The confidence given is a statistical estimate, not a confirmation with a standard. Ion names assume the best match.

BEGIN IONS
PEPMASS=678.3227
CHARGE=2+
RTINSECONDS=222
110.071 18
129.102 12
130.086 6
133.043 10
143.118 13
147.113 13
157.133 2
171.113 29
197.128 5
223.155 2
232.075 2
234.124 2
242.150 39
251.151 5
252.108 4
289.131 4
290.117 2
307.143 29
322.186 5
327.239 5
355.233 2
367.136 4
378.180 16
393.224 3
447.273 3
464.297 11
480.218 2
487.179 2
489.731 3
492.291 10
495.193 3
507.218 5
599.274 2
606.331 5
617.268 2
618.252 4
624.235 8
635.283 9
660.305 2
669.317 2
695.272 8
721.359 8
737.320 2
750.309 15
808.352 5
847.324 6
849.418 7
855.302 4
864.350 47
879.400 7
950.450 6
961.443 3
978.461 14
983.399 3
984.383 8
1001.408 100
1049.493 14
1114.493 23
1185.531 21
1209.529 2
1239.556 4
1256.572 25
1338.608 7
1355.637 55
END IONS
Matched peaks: 147.113 (y1 +K), 307.143 (y2 +C(+57.02)), 378.180 (y3 +A), 507.218 (y4 +E), 635.283 (y5 +Q), 750.309 (y6 +D), 864.350 (y7 +N), 1001.408 (y8 +H), 1114.493 (y9 +L), 1185.531 (y10 +A), 1256.572 (y11 +A), 171.113 (b2 +VA), 242.150 (b3 +A), 355.233 (b4 +L), 492.291 (b5 +H), 606.331 (b6 +N), 721.359 (b7 +D), 849.418 (b8 +Q), 978.461 (b9 +E), 489.731 (b9 2+), 1049.493 (b10 +A), 1209.529 (b11 +C(+57.02)), 129.102 (y1-H2O), 130.086 (y1-NH3), 289.131 (y2-H2O), 290.117 (y2-NH3), 617.268 (y5-H2O), 618.252 (y5-NH3), 847.324 (y7-NH3), 983.399 (y8-H2O), 984.383 (y8-NH3), 961.443 (b9-NH3), 143.118 (a2), 327.239 (a4), 464.297 (a5), 669.317 (precursor-H2O 2+), 1355.637 (precursor), 223.155 (internal LH-CO), 232.075 (internal AC(+57.02)), 251.151 (internal LH), 252.108 (internal HN), 322.186 (internal ALH), 367.136 (internal HND), 393.224 (internal AALH), 480.218 (internal LHND), 487.179 (internal NDQE), 495.193 (internal HNDQ), 110.071 (imm(H)), 133.043 (imm(C(cam)))
First choice: VAALHNDQEAC(+57.02)K
ID confidence: secure, 99%
Alternative assignments: none in contention
Error: +0.7 ppm
Intensity explained: 91%
Backbone bonds with an ion: 11 of 11
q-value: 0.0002
Observed mass: 1354.631 Da
Residues whose order the peaks leave open: none

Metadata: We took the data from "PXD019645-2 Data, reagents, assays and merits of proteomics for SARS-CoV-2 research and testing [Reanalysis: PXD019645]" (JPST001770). Protease for the digest: trypsin. Spectrometer: Orbitrap Fusion Lumos.